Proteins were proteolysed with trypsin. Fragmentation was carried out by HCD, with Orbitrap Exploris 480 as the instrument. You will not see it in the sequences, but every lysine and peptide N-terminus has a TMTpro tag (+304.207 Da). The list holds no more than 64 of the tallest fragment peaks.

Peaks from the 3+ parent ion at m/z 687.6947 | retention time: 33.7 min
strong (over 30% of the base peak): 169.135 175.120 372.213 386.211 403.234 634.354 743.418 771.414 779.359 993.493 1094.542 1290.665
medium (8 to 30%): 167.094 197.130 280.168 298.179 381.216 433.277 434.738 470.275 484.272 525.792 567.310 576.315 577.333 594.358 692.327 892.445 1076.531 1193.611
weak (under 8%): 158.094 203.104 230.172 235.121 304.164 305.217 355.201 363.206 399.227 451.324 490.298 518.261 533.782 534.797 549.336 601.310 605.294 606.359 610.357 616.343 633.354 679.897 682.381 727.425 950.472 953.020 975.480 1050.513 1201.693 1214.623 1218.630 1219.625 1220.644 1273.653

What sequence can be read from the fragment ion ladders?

The precursor sits at m/z 687.6947 with charge 3+, so the neutral mass is 2060.062 Da.

y ions read from the C-terminal end; the starting point is water plus a proton (19.018):
y1 175.120: +156.102 = R
y2 304.164: +129.044 = E
y3 403.234: +99.070 = V
y4 518.261: +115.027 = D
y5 605.294: +87.033 = S
y6 692.327: +87.033 = S
y7 779.359: +87.032 = S
y8 892.445: +113.086 = L/I
y9 993.493: +101.048 = T
y10 1094.542: +101.049 = T
y11 1193.611: +99.069 = V
y12 1290.665: +97.054 = P
What is left from the last y ion to MH+: 770.40 = a gap (residues unknown)

b series, N-terminal residue first, counted from a proton (1.007):
b1 433.277: +432.270 = Q with the terminal +304.21
b2 490.298: +57.021 = G
b3 577.333: +87.035 = S
b4 634.354: +57.021 = G
b5 771.414: +137.060 = H

It matches QGSGHPVTTISSSDVER, which is 2060.046 Da by calculation. The mass differences alone cannot distinguish L from I.

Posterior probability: 0.99
Ions assigned:
m/z 634.35: b4
m/z 1094.54: y10
m/z 386.21: b5++
m/z 771.41: b5
m/z 779.36: y7
m/z 1290.67: y12
m/z 169.14: internal PV-CO
m/z 175.12: y1
m/z 743.42: a5
m/z 993.49: y9
m/z 403.23: y3
m/z 892.45: y8
m/z 1193.61: y11
m/z 577.33: b3
m/z 197.13: internal PV
m/z 484.27: b7++
m/z 434.74: b6++
m/z 692.33: y6
m/z 298.18: internal PVT
m/z 525.79: b8-H2O++
m/z 433.28: b1
m/z 280.17: internal PVT-H2O
m/z 576.32: b9-H2O++
m/z 1076.53: y10-H2O
m/z 399.23: internal PVTT
m/z 633.35: b10-NH3++
m/z 616.34: b4-H2O
m/z 490.30: b2
m/z 606.36: a4
m/z 605.29: y5
m/z 304.16: y2
m/z 305.22: intact tag
m/z 235.12: internal HP
m/z 518.26: y4
m/z 158.09: y1-NH3
m/z 549.34: a3
m/z 975.48: y9-H2O
m/z 203.10: internal TT
m/z 534.80: b8++